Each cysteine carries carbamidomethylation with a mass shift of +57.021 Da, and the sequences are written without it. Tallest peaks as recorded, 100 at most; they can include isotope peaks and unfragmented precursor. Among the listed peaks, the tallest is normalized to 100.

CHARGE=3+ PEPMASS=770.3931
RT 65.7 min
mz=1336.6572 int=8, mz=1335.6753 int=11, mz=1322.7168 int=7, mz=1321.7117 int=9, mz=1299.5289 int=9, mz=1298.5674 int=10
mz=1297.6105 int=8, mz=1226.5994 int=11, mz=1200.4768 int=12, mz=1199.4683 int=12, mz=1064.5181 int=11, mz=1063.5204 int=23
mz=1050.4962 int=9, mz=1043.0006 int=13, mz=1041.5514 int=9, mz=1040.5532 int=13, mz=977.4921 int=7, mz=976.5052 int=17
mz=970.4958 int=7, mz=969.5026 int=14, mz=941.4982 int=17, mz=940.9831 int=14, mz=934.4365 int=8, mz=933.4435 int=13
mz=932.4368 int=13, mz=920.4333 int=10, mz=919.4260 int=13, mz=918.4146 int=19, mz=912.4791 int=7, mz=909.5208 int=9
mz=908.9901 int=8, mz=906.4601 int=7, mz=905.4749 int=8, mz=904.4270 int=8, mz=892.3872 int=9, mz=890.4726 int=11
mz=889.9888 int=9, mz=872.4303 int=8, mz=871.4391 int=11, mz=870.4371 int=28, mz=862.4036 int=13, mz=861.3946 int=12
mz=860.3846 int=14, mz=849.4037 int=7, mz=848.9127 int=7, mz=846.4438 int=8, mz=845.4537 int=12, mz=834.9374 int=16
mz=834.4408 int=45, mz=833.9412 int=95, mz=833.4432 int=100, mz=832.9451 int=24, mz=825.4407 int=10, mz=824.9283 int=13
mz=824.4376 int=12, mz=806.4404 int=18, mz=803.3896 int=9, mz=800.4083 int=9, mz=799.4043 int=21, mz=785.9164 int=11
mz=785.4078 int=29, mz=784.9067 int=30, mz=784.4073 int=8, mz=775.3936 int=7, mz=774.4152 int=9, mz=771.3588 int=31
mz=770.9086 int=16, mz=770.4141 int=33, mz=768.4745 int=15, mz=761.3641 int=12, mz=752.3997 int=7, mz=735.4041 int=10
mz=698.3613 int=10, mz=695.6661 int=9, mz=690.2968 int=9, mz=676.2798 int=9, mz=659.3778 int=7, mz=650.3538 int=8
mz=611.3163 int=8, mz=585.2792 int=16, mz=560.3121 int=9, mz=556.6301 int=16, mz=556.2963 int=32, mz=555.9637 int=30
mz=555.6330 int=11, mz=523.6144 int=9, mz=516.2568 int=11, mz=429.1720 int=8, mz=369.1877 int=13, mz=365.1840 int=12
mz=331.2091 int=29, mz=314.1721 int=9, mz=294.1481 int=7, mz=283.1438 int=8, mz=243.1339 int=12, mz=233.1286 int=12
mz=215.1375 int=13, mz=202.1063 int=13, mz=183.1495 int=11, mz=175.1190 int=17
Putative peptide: AGGGGEGGGLM(+15.99)KPLAAVATSFVAM(+15.99)K 90%
Molecular formula: C99H165N27O32S2
Monoisotopic mass: 2308.1555 Da
Matched intensity: 15%
Cleavages seen: 11 of 24
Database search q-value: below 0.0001
Measured neutral mass: 2308.157 Da
Stretches of unproven order: A1-E6, G8-K12, P13-A15, F21-V22, M24-K25
Fragment annotation: 294.1481 y2; 365.1840 y3; 429.1720 b6; 611.3163 y5; 698.3613 y6; 735.4041 y7-CH4SO; 799.4043 y7; 800.4083 y7 isotope; 806.4404 y8-CH4SO; 870.4371 y8; 871.4391 y8 isotope; 912.4791 y18^2; 940.9831 y19^2; 969.5026 y9; 1040.5532 y10; 1041.5514 y10 isotope; 1321.7117 y13; 1322.7168 y13 isotope

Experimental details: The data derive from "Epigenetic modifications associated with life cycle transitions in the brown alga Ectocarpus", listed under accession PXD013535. The sample was prepared from Ectocarpus siliculosus. Histones acid-extracted from isolated nuclei, TCA-precipitated, separated on 14% SDS-PAGE; bands excised and digested with trypsin/LysC (or chymotrypsin, ArgC, elastase); nanoLC-MS/MS on Q Exactive HF-X or TripleTOF 6600, Mascot search. Sample details: strain: Ec32; material: histones from isolated nuclei; extract: acid-extracted histones, SDS-PAGE gel band, protease digest. The protease here was trypsin. These are HCD spectra acquired on Q Exactive HF-X.